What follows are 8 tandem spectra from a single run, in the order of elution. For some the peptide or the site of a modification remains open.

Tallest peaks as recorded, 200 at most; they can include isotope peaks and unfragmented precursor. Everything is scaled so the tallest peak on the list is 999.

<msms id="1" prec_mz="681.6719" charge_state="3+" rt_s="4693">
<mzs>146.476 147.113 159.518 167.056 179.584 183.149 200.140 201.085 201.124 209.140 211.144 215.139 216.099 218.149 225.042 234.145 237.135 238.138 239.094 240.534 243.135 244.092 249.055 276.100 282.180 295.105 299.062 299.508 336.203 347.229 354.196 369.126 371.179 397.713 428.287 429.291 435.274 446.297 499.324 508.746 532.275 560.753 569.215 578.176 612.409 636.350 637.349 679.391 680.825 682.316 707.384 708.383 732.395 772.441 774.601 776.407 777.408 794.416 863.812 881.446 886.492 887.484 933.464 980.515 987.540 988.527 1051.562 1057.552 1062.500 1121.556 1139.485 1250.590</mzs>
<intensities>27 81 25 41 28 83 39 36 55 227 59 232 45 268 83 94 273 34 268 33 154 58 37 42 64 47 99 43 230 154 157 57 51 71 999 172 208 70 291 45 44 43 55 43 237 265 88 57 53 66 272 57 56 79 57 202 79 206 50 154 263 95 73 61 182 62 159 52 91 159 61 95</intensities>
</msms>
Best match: HVVVSNASC[Carbamidomethyl]TTN[Deamidated]C[Carbamidomethyl]LAPLAK
Probability correct: 0.75
Could also be: HVVVSNASC[Carbamidomethyl]TTNC[Carbamidomethyl]LAPLAK as its M+1 isotope 0.15
A deamidated peptide is hard to tell from a heavier isotope of the unmodified one.
Precursor neutral mass: 2041.994 Da
Peak assignments (top candidate):
147.11  y1+
183.15  internal-PL-CO
200.14  y2-H2O+
201.12  y2-NH3+
209.14  a2+
211.14  internal-PL
218.15  y2+
237.14  b2+
238.14  b2+ isotope
282.18  internal-LAP
336.20  b3+
354.20  b7++
397.71  b8++
428.29  y4+
429.29  y4+ isotope
435.27  b4+
499.32  y5+
612.41  y6+
636.35  b6+
637.35  b6+ isotope
679.39  a7+
707.38  b7+
708.38  b7+ isotope
772.44  y7+
776.41  b8-H2O+
777.41  b8-H2O+ isotope
794.42  b8+

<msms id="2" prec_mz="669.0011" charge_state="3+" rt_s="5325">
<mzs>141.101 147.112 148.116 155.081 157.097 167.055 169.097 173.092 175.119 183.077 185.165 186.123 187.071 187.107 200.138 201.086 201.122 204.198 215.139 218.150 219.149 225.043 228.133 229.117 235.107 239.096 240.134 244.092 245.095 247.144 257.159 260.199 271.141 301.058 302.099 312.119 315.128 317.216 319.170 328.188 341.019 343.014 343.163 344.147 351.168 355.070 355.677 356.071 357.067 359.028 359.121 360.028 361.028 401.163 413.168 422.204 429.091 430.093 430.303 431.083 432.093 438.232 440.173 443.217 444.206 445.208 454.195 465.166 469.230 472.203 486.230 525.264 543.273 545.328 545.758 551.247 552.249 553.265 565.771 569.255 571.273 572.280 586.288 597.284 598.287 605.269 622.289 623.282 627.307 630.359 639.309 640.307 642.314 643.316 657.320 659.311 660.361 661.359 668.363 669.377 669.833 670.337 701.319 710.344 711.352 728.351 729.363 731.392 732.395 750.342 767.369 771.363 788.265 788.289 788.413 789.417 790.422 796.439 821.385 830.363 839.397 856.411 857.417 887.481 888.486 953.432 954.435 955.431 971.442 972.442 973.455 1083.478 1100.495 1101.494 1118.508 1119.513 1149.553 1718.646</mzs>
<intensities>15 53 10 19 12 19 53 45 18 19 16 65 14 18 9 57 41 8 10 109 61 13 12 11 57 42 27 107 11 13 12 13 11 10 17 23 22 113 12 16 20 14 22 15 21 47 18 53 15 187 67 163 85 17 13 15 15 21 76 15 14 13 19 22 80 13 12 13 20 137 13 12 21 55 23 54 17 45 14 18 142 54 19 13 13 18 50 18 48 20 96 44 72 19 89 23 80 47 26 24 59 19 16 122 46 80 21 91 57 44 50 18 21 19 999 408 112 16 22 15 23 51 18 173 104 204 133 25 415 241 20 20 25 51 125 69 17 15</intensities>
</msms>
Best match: EAEAK[Carbamidomethyl]AAGADFVGADDLVAK
Probability correct: 0.85
Formula: C86H137N23O32
Error: +0.7 ppm
Matched intensity: 68%
Precursor neutral mass: 2003.981 Da
Peak assignments:
147.11  y1+
148.12  y1+ isotope
157.10  internal-VG
173.09  a2+
183.08  b2-H2O+
187.07  internal-AD
200.14  y2-H2O+
201.09  b2+
201.12  y2-NH3+
218.15  y2+
219.15  internal-FV-CO
228.13  internal-VGA
229.12  internal-DL
244.09  internal-GAD
245.10  internal-GAD isotope
247.14  internal-FV
257.16  internal-AK[Carbamidomethyl]
271.14  internal-AAGA
302.10  internal-ADD
312.12  b3-H2O+
315.13  internal-AGAD
317.22  y3+
328.19  internal-DLV
343.16  internal-VGAD
344.15  internal-DDL
355.68  b7-H2O++
359.12  internal-GADD
401.16  b4+
430.30  y4+
486.23  b10++
545.33  y5+
551.25  b11-NH3++
569.26  b5-NH3+
586.29  b5+
639.31  b6-H2O+
640.31  b6-H2O+ isotope
657.32  b6+
660.36  y6+
661.36  y6+ isotope
710.34  b7-H2O+
711.35  b7-H2O+ isotope
728.35  b7+
731.39  y7+
732.40  y7+ isotope
767.37  b8-H2O+
788.41  y8+
789.42  y8+ isotope
790.42  y8+ 2nd isotope
839.40  b9-NH3+
856.41  b9+
857.42  b9+ isotope
887.48  y9+
888.49  y9+ isotope
953.43  b10-H2O+
954.44  b10-H2O+ isotope
955.43  b10-H2O+ 2nd isotope
971.44  b10+
972.44  b10+ isotope
1100.50  b11-H2O+
1101.49  b11-NH3+
1118.51  b11+
1119.51  b11+ isotope

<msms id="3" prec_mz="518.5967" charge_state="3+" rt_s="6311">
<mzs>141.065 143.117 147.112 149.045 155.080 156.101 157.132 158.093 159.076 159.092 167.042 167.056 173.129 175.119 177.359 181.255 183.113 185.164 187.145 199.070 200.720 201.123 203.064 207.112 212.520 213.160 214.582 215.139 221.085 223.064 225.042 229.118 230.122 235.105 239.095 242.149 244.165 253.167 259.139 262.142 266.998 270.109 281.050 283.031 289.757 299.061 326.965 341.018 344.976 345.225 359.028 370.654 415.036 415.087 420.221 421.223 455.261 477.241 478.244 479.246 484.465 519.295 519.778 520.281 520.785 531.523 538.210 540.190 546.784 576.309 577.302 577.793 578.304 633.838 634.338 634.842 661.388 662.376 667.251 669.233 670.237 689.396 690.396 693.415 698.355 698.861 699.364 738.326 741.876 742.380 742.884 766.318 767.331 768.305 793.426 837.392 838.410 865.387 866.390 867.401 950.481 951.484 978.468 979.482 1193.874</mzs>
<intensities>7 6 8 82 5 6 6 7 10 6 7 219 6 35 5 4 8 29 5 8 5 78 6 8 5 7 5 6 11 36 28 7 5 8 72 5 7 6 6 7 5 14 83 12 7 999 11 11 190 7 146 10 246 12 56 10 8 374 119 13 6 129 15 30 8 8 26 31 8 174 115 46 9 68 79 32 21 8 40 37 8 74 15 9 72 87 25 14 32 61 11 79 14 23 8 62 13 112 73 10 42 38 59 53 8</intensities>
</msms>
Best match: ASEIDEVVLVGGSTR + a sodium ion in place of a proton (+21.982 Da) (site open)
Probability correct: 0.90
Precursor neutral mass: 1552.768 Da
Peak assignments:
141.07  b2-H2O+
158.09  y1-NH3+
159.08  b2+
175.12  y1+
259.14  y2-NH3+
270.11  b3-H2O+
420.22  y4+
421.22  y4+ isotope
477.24  y5+
478.24  y5+ isotope
479.25  y5+ 2nd isotope
538.21  b5+
576.31  y6+
577.30  y11++
633.84  y12++
634.34  y12++ isotope
634.84  y12++ 2nd isotope
667.25  b6+
689.40  y7+
690.40  y7+ isotope
698.36  y13++
698.86  y13++ isotope
699.36  y13++ 2nd isotope
738.33  a7+
741.88  y14++
766.32  b7+
837.39  a8+
865.39  b8+
866.39  b8+ isotope
867.40  b8+ 2nd isotope
950.48  a9+
951.48  a9+ isotope
978.47  b9+

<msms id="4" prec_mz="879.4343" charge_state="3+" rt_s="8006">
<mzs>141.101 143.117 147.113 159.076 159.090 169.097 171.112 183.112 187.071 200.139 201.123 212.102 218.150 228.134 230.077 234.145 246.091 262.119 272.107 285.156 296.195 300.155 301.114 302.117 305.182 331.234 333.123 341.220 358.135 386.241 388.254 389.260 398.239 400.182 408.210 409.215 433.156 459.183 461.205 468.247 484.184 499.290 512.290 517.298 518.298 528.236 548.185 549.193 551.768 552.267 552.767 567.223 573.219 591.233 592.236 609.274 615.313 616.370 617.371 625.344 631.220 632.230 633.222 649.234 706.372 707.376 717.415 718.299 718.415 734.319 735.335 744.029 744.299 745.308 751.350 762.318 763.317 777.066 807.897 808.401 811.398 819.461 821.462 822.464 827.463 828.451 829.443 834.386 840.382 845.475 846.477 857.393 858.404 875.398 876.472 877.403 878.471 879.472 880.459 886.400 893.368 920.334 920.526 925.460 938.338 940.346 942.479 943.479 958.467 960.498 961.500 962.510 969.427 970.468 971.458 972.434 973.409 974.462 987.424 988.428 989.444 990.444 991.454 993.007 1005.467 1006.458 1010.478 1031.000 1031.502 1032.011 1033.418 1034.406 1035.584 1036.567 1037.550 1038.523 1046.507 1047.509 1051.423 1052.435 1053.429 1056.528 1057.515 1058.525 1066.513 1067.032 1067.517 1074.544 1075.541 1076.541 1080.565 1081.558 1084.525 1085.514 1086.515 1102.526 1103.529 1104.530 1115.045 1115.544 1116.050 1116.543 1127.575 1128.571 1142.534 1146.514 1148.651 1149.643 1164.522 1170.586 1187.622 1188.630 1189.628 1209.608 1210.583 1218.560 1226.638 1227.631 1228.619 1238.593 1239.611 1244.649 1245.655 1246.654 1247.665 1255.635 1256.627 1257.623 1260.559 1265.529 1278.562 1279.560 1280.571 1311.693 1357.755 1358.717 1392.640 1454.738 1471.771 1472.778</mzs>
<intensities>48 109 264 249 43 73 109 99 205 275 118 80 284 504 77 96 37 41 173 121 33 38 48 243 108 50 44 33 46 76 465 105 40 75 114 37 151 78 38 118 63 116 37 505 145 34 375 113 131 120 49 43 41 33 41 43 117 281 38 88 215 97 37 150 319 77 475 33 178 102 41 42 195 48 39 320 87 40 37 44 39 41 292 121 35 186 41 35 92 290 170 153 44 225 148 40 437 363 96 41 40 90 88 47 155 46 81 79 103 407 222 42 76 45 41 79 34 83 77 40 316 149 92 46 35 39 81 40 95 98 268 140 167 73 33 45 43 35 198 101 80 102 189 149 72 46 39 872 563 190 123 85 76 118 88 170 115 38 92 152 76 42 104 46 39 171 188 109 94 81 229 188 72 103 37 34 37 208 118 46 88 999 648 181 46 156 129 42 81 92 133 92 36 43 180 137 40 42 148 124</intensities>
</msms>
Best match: ASMPGMM[Oxidation]DTILNLGLNDQTVEGLAK as its M+1 isotope
Probability correct: 0.50
Could also be: ASMPGM[Oxidation]MDTILNLGLNDQTVEGLAK as its M+1 isotope 0.45
These differ only in where the modification sits.
Precursor neutral mass: 2635.281 Da (M+1 peak)
Peak assignments (top candidate):
143.12  internal-LG-CO
147.11  y1+
159.08  b2+
171.11  internal-LG
187.07  internal-EG
200.14  y2-H2O+
201.12  y2-NH3+
218.15  y2+
228.13  internal-LN
230.08  internal-ND
262.12  a3+
272.11  b3-H2O+
285.16  internal-NLG
300.16  internal-EGL
331.23  y3+
341.22  internal-ILN
358.14  internal-NDQ
388.25  y4+
389.26  y4+ isotope
398.24  internal-LNLG
400.18  internal-GLND
433.16  internal-PGMM[Oxidation]
459.18  internal-NDQT
499.29  y5-H2O+
517.30  y5+
518.30  y5+ isotope
548.19  internal-PGMM[Oxidation]D
549.19  internal-PGMM[Oxidation]D isotope
616.37  y6+
617.37  y6+ isotope
649.23  internal-PGMM[Oxidation]DT
717.42  y7+
718.42  y7+ isotope
827.46  y8-H2O+
828.45  y8-NH3+
845.48  y8+
846.48  y8+ isotope
920.33  b9-H2O+
938.34  b9+
942.48  y9-H2O+
943.48  y9-H2O+ isotope
960.50  y9+
961.50  y9+ isotope
962.51  y9+ 2nd isotope
987.42  b10-CH4SO+
988.43  b10-CH4SO+ isotope
1033.42  b10-H2O+
1051.42  b10+
1052.44  b10+ isotope
1056.53  y10-H2O+
1057.52  y10-NH3+
1058.53  y10-NH3+ isotope
1074.54  y10+
1075.54  y10+ isotope
1076.54  y10+ 2nd isotope
1146.51  b11-H2O+
1164.52  b11+
1170.59  y11-NH3+
1187.62  y11+
1188.63  y11+ isotope
1189.63  y11+ 2nd isotope
1226.64  y12-H2O+
1227.63  y12-NH3+
1244.65  y12+
1245.66  y12+ isotope
1246.65  y12+ 2nd isotope
1247.67  y12+ 3rd isotope
1260.56  b12-H2O+
1278.56  b12+
1279.56  b12+ isotope
1280.57  b12+ 2nd isotope
1454.74  y14-NH3+
1471.77  y14+
1472.78  y14+ isotope

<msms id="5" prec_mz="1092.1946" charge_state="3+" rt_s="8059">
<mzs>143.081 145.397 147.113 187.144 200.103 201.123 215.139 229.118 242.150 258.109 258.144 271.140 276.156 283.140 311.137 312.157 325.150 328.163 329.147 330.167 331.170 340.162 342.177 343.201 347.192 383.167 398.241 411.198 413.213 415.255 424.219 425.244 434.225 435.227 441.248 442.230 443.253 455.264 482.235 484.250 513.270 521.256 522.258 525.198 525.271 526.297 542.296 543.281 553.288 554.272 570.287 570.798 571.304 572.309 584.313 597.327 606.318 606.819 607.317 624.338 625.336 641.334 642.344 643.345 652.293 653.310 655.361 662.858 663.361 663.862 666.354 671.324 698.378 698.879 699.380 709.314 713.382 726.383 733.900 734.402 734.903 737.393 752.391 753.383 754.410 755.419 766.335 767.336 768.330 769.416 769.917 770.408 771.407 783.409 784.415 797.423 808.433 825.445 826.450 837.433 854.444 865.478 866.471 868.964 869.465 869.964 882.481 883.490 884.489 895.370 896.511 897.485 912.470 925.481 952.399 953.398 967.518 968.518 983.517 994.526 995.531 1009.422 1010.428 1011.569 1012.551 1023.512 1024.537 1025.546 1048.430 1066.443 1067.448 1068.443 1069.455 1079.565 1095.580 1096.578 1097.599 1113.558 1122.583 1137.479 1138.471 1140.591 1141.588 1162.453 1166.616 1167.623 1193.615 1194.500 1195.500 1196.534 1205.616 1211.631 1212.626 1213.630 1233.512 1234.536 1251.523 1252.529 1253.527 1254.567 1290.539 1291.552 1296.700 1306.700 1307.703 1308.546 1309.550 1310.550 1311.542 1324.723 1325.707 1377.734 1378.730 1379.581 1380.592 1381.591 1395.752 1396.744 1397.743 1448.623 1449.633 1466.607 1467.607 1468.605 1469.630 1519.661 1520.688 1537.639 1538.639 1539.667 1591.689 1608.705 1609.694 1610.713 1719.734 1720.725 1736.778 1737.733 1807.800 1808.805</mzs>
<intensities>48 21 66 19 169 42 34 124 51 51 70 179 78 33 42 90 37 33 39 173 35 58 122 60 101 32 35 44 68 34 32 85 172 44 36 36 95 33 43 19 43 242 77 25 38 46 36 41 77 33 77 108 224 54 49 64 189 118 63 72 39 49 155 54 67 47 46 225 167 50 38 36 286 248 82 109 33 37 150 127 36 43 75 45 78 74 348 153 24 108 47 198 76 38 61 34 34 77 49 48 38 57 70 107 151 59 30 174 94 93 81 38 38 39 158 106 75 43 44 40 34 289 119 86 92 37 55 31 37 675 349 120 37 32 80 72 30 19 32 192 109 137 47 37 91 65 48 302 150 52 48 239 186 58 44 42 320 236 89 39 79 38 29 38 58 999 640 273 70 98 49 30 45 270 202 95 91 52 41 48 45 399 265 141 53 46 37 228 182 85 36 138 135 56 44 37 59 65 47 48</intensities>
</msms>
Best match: VETLQAQLQEALAAAQAASAGGGAGGGEGGMSSAEK as its M+1 isotope
Probability correct: 0.99
Formula: C133H221N41O53S
Matched intensity: 69%
Precursor neutral mass: 3273.562 Da (M+1 peak)
Peak assignments:
143.08  internal-AA
147.11  y1+
187.14  internal-TL-CO
200.10  internal-QA
201.12  a2+
215.14  internal-TL
229.12  b2+
242.15  internal-LQ
258.11  internal-QE
258.14  y2-H2O+
271.14  internal-AAQ
276.16  y2+
311.14  internal-QEA-H2O
312.16  b3-H2O+
328.16  internal-QAQ
329.15  internal-QEA
330.17  b3+
331.17  b3+ isotope
342.18  internal-AAAQ
347.19  y3+
415.26  a4+
425.24  b4-H2O+
434.23  y4+
435.23  y4+ isotope
441.25  internal-LQAQ
442.23  internal-LQEA
443.25  b4+
521.26  y5+
522.26  y5+ isotope
553.29  b5-H2O+
554.27  b5-NH3+
571.30  b5+
572.31  b5+ isotope
624.34  b6-H2O+
625.34  b6-H2O+ isotope
642.34  b6+
643.35  b6+ isotope
652.29  y6+
709.31  y7+
752.39  b7-H2O+
753.38  b7-NH3+
766.34  y8+
767.34  y8+ isotope
770.41  b7+
771.41  b7+ isotope
865.48  b8-H2O+
866.47  b8-NH3+
883.49  b8+
884.49  b8+ isotope
895.37  y9+
952.40  y10+
953.40  y10+ isotope
994.53  b9-NH3+
995.53  b9-NH3+ isotope
1009.42  y11+
1010.43  y11+ isotope
1048.43  y12-H2O+
1066.44  y12+
1067.45  y12+ isotope
1068.44  y12+ 2nd isotope
1069.46  y12+ 3rd isotope
1122.58  b10-H2O+
1137.48  y13+
1140.59  b10+
1141.59  b10+ isotope
1193.62  b11-H2O+
1194.50  y14+
1195.50  y14+ isotope
1211.63  b11+
1212.63  b11+ isotope
1213.63  b11+ 2nd isotope
1233.51  y15-H2O+
1251.52  y15+
1252.53  y15+ isotope
1253.53  y15+ 2nd isotope
1290.54  y16-H2O+
1291.55  y16-H2O+ isotope
1306.70  b12-H2O+
1307.70  b12-NH3+
1308.55  y16+
1309.55  y16+ isotope
1310.55  y16+ 2nd isotope
1324.72  b12+
1377.73  b13-H2O+
1378.73  b13-NH3+
1379.58  y17+
1380.59  y17+ isotope
1381.59  y17+ 2nd isotope
1395.75  b13+
1396.74  b13+ isotope
1397.74  b13+ 2nd isotope
1448.62  y18-H2O+
1449.63  y18-H2O+ isotope
1466.61  y18+
1467.61  y18+ isotope
1468.61  y18+ 2nd isotope
1519.66  y19-H2O+
1537.64  y19+
1538.64  y19+ isotope
1591.69  y20-NH3+
1608.71  y20+
1719.73  y21-NH3+
1720.73  y21-NH3+ isotope
1736.78  y21+
1807.80  y22+
1808.81  y22+ isotope

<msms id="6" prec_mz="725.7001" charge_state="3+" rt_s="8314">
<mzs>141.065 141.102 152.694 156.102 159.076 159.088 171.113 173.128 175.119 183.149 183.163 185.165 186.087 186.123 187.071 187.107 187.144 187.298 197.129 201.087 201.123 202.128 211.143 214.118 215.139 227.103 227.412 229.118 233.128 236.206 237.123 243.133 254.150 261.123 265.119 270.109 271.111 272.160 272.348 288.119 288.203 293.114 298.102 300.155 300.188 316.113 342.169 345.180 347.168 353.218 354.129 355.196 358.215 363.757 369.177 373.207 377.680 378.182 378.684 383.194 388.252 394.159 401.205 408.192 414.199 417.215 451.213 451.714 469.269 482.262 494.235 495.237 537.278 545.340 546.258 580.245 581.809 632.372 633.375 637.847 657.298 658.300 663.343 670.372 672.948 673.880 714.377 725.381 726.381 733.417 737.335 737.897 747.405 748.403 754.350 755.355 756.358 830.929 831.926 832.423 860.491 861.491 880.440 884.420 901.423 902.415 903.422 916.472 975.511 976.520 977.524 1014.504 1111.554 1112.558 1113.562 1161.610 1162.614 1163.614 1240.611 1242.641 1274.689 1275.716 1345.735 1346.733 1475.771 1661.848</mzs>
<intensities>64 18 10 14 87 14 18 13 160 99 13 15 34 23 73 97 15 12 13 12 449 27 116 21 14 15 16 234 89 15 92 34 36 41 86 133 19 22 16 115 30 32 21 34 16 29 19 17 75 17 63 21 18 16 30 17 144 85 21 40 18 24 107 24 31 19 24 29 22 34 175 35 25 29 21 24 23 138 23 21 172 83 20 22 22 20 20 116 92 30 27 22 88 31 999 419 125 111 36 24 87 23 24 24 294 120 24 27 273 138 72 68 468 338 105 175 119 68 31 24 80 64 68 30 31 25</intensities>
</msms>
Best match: GTELVGLTYEPLFPYFGDR as its M+1 isotope
Probability correct: 0.99
Formula: C103H148N22O30
Matched intensity: 58%
Precursor neutral mass: 2174.078 Da (M+1 peak)
Peak assignments:
141.07  b2-H2O+
159.08  b2+
171.11  internal-GL
175.12  y1+
183.15  internal-PL-CO
187.14  internal-LT-CO
197.13  internal-LT-H2O
211.14  internal-PL
215.14  internal-LT
227.10  internal-EP
233.13  internal-PY-CO
237.12  internal-TY-CO
243.13  internal-EL
254.15  internal-GLT-H2O
261.12  internal-PY
265.12  internal-TY
270.11  b3-H2O+
271.11  b3-H2O+ isotope
272.16  internal-GLT
288.12  b3+
293.11  internal-YE
347.17  y3+
358.22  internal-PLF
373.21  a4+
377.68  y6++
378.18  y6++ isotope
378.68  y6++ 2nd isotope
383.19  b4-H2O+
394.16  internal-TYE
401.21  b4+
408.19  internal-FPY
451.21  y7++
451.71  y7++ isotope
482.26  b5-H2O+
494.24  y4+
495.24  y4+ isotope
657.30  y5+
658.30  y5+ isotope
670.37  b7+
737.34  y6-NH3+
754.35  y6+
755.36  y6+ isotope
756.36  y6+ 2nd isotope
901.42  y7+
916.47  b9-H2O+
1014.50  y8+
1111.55  y9+
1112.56  y9+ isotope
1113.56  y9+ 2nd isotope
1240.61  y10+

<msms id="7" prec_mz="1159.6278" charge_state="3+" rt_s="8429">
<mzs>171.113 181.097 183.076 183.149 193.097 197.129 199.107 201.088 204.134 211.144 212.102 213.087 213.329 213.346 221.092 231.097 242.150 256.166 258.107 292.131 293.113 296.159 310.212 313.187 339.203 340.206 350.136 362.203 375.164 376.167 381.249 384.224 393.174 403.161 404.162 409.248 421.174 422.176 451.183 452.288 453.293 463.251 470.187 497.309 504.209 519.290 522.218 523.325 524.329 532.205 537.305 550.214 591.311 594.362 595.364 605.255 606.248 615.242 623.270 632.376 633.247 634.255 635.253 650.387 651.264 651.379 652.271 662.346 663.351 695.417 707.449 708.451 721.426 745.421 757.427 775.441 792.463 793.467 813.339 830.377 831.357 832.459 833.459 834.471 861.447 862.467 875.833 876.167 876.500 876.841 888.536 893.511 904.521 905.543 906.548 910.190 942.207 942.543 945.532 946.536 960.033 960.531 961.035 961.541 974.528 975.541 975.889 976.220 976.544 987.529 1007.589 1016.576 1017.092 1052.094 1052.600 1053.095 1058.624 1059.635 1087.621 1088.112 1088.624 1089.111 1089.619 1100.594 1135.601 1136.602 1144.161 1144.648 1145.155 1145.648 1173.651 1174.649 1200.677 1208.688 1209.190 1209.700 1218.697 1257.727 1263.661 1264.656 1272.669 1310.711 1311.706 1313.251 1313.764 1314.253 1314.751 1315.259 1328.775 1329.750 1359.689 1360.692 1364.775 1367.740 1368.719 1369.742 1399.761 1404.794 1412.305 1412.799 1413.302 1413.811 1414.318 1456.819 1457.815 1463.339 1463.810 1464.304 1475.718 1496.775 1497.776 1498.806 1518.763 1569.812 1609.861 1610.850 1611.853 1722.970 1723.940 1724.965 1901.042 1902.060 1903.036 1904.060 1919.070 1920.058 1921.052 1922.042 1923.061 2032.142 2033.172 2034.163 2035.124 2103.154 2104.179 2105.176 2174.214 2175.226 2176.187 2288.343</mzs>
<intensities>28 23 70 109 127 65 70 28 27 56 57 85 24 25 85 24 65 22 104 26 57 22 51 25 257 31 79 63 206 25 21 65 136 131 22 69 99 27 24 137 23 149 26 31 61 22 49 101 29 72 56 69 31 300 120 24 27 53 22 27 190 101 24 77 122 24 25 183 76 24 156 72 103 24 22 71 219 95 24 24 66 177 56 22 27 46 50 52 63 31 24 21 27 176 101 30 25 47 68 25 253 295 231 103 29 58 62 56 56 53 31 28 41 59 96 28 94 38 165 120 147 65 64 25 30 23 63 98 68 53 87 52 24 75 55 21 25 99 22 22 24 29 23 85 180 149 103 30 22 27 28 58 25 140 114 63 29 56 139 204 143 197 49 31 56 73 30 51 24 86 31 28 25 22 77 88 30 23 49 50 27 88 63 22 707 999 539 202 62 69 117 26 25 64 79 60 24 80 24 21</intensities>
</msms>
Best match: EAGYETPTPIQLAAIPVILEGHDLLGIAQTGTGK as its M+3 isotope
Probability correct: 0.99
Formula: C156H253N39O50
Matched intensity: 61%
Precursor neutral mass: 3475.862 Da (M+3 peak)
Peak assignments:
183.08  b2-H2O+
201.09  b2+
204.13  y2+
242.15  internal-GIA
256.17  internal-LAA
258.11  b3+
292.13  internal-AGY
296.16  y6++
310.21  internal-IPV
313.19  internal-QLA
339.20  internal-PIQ
340.21  internal-PIQ isotope
350.14  internal-GYE
362.20  y4+
381.25  internal-AIPV
384.22  internal-QLAA
403.16  b4-H2O+
404.16  b4-H2O+ isotope
409.25  internal-PTPI
421.17  b4+
422.18  b4+ isotope
451.18  internal-GYET
452.29  internal-PIQL
453.29  internal-PIQL isotope
463.25  y5+
522.22  a5+
523.33  internal-PIQLA
524.33  internal-PIQLA isotope
532.21  b5-H2O+
537.31  internal-PTPIQ
550.21  b5+
591.31  y6+
594.36  internal-PIQLAA
595.36  internal-PIQLAA isotope
623.27  a6+
633.25  b6-H2O+
634.26  b6-H2O+ isotope
635.25  b6-H2O+ 2nd isotope
650.39  internal-PTPIQL
651.26  b6+
652.27  b6+ isotope
662.35  y7+
663.35  y7+ isotope
757.43  y8-H2O+
775.44  y8+
831.36  b8-H2O+
832.46  y9+
833.46  y9+ isotope
945.53  y10+
946.54  y10+ isotope
960.03  y19++
960.53  y19++ isotope
961.04  y19++ 2nd isotope
961.54  y19++ 3rd isotope
1007.59  y20-H2O++
1016.58  y20++
1052.09  y21++
1052.60  y21++ isotope
1053.10  y21++ 2nd isotope
1058.62  y11+
1059.64  y11+ isotope
1087.62  y22++
1144.16  y23++
1173.65  y12+
1174.65  y12+ isotope
1310.71  y13+
1311.71  y13+ isotope
1313.25  y26++
1313.76  y26++ isotope
1367.74  y14+
1412.31  y28++
1412.80  y28++ isotope
1413.30  y28++ 2nd isotope
1413.81  y28++ 3rd isotope
1496.78  y15+
1497.78  y15+ isotope
1609.86  y16+
1610.85  y16+ isotope
1611.85  y16+ 2nd isotope
1722.97  y17+
1901.04  y19-H2O+
1902.06  y19-NH3+
1919.07  y19+
1920.06  y19+ isotope
1921.05  y19+ 2nd isotope
1922.04  y19+ 3rd isotope
2032.14  y20+
2103.15  y21+
2174.21  y22+
2175.23  y22+ isotope

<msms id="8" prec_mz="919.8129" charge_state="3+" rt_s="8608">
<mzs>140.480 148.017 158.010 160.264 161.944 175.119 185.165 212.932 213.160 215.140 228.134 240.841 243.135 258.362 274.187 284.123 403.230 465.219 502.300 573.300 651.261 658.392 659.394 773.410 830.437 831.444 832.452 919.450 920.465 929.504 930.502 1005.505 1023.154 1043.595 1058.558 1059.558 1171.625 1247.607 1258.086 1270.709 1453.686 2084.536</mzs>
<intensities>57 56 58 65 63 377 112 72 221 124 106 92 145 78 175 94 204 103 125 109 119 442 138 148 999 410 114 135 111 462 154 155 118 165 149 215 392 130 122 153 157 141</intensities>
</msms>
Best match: IVIYDFGGGTFDVSILEVGDGVVEVR as its M+2 isotope
Probability correct: 0.90
Formula: C126H195N29O40
Matched intensity: 72%
Precursor neutral mass: 2756.417 Da (M+2 peak)
Peak assignments:
175.12  y1+
185.17  a2+
213.16  b2+
215.14  internal-LE-CO
243.14  internal-LE
274.19  y2+
403.23  y3+
502.30  y4+
658.39  y6+
659.39  y6+ isotope
773.41  y7+
830.44  y8+
831.44  y8+ isotope
832.45  y8+ 2nd isotope
929.50  y9+
930.50  y9+ isotope
1005.51  b10-H2O+
1058.56  y10+
1059.56  y10+ isotope
1171.63  y11+
1453.69  b14-H2O+

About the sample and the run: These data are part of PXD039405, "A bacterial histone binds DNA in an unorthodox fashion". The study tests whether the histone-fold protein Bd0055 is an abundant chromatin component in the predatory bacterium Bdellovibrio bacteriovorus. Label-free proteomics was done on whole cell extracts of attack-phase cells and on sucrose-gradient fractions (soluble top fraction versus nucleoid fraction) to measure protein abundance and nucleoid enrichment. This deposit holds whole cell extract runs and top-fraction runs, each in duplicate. The sample: organism: Bdellovibrio bacteriovorus; material: cells; extract: whole cell extract; method: Q Exactive, HCD, 120 min gradient. Digestion enzyme: trypsin. Method used for fragmentation: HCD.